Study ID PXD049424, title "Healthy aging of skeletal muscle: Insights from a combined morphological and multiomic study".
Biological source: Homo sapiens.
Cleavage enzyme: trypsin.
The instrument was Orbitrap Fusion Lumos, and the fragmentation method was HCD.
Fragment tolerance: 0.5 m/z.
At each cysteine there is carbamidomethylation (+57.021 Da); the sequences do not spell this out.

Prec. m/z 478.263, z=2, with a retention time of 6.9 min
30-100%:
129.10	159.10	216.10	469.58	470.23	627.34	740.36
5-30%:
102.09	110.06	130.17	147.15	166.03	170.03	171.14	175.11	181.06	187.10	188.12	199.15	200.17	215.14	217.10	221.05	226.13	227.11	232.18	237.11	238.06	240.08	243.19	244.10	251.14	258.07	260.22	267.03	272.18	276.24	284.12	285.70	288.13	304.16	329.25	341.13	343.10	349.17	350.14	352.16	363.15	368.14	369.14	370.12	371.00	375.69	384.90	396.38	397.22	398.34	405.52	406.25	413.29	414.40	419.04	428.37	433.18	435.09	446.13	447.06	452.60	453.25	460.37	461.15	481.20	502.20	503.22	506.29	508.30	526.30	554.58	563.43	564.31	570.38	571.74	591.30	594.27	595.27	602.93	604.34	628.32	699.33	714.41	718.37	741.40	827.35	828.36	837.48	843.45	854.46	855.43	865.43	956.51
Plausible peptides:
- TNITEHIK - near certain, 99%
Formula: C41H70N12O14 | Calculated mass: 954.5134 Da | Backbone bonds with an ion: 7 of 7 | Protein's organism: Homo sapiens
Annotation:
110.06,immonium H
129.10,y1-H2O
147.15,y1
199.15,b2-NH3
216.10,b2
243.19,y2-NH3
260.22,y2
329.25,b3
397.22,y3
469.58,p-H2O 2+
470.23,p-NH3 2+
508.30,y4-H2O
526.30,y4
627.34,y5
628.32,y5 13C
740.36,y6
741.40,y6 13C
837.48,y7-NH3
854.46,y7